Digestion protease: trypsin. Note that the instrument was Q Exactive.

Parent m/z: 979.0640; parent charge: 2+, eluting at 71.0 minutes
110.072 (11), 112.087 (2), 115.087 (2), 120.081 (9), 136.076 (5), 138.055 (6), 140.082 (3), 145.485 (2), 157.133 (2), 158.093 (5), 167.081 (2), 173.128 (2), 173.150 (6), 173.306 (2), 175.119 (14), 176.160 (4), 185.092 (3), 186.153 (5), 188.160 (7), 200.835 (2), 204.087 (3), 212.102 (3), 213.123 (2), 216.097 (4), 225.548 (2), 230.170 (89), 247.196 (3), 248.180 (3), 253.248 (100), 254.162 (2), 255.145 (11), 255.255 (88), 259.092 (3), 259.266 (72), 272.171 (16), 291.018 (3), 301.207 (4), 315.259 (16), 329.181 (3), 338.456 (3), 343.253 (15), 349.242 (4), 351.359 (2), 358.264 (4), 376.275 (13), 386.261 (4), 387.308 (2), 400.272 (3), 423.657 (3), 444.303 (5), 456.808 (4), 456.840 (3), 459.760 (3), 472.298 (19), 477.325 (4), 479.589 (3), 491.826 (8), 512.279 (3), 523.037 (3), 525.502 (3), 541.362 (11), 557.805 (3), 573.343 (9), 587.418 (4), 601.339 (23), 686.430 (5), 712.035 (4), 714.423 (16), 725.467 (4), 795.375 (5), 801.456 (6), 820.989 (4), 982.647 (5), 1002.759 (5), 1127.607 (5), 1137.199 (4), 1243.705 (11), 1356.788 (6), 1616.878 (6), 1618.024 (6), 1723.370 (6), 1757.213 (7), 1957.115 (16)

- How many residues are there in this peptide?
  It contains 16 residues.

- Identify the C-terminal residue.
  R (arginine).

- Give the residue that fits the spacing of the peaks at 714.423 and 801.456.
  The two peaks differ by 87.033; this matches serine (S), residue mass 87.032.

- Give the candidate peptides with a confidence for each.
  [+229.1629]-LEELSQTTTGGILLPR, probability 99%

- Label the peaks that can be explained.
  230.170 tag ion, 601.339 b3, 472.298 b2, 1957.115 precursor, 315.259 a1, 714.423 b4, 272.171 y2, 343.253 b1, 175.119 y1, 255.145 y2-NH3, 1243.705 y12, 573.343 a3, 801.456 b5, 1356.788 y13, 686.430 a4, 444.303 a2, 158.093 y1-NH3, 725.467 y7, 216.097 internal TGG, 329.181 internal LSQ, 112.087 R-NH3 immonium, 254.162 y2-H2O

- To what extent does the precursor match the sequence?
  That is an error of +2.0 ppm, since the calculated m/z is 979.0620.

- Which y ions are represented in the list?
  y1, y2, y7, y12 and y13.

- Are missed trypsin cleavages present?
  None were missed.